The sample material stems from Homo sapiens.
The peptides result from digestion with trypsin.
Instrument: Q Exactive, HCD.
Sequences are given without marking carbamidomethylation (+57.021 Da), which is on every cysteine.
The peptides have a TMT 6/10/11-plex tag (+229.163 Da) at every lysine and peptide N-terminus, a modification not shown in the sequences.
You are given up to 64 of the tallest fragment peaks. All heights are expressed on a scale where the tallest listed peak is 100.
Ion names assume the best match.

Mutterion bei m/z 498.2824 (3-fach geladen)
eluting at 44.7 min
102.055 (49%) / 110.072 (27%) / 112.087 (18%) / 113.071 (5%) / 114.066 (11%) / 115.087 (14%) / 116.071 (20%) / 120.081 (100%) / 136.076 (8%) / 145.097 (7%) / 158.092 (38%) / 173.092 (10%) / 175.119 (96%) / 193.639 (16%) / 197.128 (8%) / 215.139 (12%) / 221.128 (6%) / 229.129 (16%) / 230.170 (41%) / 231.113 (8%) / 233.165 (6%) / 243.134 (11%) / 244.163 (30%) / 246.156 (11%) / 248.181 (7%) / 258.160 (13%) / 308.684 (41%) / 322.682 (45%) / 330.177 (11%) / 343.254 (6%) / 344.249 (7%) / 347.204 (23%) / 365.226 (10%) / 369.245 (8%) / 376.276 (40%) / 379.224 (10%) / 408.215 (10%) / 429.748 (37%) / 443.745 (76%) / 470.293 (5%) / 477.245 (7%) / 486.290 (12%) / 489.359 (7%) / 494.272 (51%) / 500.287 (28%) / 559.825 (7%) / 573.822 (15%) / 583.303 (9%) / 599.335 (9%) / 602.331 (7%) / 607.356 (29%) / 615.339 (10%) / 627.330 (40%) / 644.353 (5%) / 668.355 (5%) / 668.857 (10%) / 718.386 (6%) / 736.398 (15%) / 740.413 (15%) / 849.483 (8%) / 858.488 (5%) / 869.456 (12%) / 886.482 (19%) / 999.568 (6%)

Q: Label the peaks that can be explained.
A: 175.119 [y1], 246.156 [y2], 347.204 [y3], 494.272 [y4], 607.356 [y5], 736.398 [y6], 849.483 [y7], 193.639 [b1 2+], 258.160 [b2 2+], 644.353 [b3], 322.682 [b3 2+], 379.224 [b4 2+], 886.482 [b5], 443.745 [b5 2+], 999.568 [b6], 500.287 [b6 2+], 573.822 [b7 2+], 158.092 [y1-NH3], 229.129 [y2-NH3], 330.177 [y3-NH3], 477.245 [y4-NH3], 718.386 [y6-H2O], 627.330 [b3-NH3], 740.413 [b4-NH3], 869.456 [b5-NH3], 615.339 [b8-H2O 2+], 858.488 [a5], 145.097 [int. TA-CO], 173.092 [int. TA], 215.139 [int. EL-CO], 243.134 [int. EL], 102.055 [imm. E], 112.087 [imm. R-NH3], 120.081 [imm. F], 230.170 [cleaved tag]

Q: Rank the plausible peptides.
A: REELEIFTAR (confident, 99%)

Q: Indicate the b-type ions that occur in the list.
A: b1, b2, b3, b4, b5, b6 and b7.

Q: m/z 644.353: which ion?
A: The peak at m/z 644.353 is b3: the first 3 residues (REE), charge 1+.

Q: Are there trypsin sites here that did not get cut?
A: Cleavage did not occur after R1; the total is 1.

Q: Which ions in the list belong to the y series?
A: y1, y2, y3, y4, y5, y6 and y7.